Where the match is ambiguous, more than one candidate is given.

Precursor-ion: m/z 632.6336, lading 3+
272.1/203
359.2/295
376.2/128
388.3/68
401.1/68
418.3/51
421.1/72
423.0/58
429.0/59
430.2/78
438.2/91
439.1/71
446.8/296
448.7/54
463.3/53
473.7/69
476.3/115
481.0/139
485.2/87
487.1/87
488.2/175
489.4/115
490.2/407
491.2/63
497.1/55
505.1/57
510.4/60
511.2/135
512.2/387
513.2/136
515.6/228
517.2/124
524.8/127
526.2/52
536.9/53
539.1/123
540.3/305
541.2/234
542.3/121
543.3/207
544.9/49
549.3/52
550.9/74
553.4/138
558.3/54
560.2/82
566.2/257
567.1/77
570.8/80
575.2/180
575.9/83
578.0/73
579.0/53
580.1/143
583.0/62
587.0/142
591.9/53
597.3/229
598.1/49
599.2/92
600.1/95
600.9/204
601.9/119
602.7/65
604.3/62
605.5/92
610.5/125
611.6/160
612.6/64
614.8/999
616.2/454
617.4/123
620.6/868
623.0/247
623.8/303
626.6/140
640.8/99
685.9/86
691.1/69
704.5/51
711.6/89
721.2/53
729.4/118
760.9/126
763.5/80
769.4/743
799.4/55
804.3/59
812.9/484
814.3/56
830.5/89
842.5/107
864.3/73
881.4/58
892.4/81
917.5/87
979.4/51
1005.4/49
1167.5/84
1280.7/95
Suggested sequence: (tmt)-EAGEM(ox)ESSTLQESPR
Posterior probability: 99%
Close rivals: nothing close
Mods: a TMT 6/10/11-plex tag on the N-terminus and oxidation on M5
Molecular formula: C73[13C]4H127N20[15N]O32S
Error: +0.4 ppm
Matched intensity: 29%
Backbone bonds with an ion: 8 of 14
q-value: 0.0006
Taxon: Homo sapiens
Precursor neutral mass: 1894.879 Da
Labelled peaks:
272.1	y2
359.2	y3 or b1
430.2	b2
487.1	b3
488.2	y4
490.2	b7^2
524.8	b8-H2O^2
558.3	y10-H2O^2
575.2	b9-H2O^2
599.2	y5-NH3 or b4-NH3
616.2	y5 or b4
626.6	prec-H2O^3
640.8	y11^2 or b10^2
729.4	y6
769.4	y14^2 or b12^2
812.9	b13^2
830.5	y7
892.4	b6
917.5	y8
979.4	b7
1167.5	b9

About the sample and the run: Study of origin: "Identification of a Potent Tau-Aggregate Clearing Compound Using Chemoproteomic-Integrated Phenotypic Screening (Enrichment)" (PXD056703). Sample organism: Homo sapiens. The peptides come from proteins digested with trypsin. Instrument and fragmentation method: Orbitrap Fusion Lumos, CID. Fragment tolerance: 0.5 m/z.